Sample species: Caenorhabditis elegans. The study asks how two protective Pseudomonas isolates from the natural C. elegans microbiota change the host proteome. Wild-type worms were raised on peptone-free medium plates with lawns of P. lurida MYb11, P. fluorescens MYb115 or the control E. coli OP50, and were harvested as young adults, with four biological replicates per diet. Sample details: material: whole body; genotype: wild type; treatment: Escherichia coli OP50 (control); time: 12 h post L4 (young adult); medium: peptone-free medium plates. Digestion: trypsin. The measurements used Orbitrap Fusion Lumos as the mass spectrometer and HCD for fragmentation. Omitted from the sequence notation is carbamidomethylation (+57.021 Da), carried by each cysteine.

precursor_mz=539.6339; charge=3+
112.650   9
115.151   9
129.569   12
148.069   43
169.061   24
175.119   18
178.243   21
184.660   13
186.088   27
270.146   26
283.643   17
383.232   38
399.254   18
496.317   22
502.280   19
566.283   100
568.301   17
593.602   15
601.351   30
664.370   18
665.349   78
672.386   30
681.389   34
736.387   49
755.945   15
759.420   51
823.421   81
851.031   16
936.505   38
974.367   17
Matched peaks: y1 +R (175.119), y4 +MM(+15.99)L (566.283), y4^2+ (283.643), y5 +V (665.349), y6 +A (736.387), y7 +S (823.421), y8 +L (936.505), b2 +AN (186.088), b6 (568.301), b7 +L (681.389), y4-CH4SO (502.280), y5-CH4SO (601.351), y6-CH4SO (672.386), y7-CH4SO (759.420), b2-NH3 (169.061), b7-NH3 (664.370), PTA internal (270.146), PTAL internal (383.232), PTALL internal (496.317)
Peptide: ANPTALLLSAVMM(+15.99)LR, likely, 65%; alternatively ANPTALLLSAVM(+15.99)MLR, unlikely, 30%
The site of the modification is ambiguous.
Taxon: Caenorhabditis elegans
Measured neutral mass: 1615.880 Da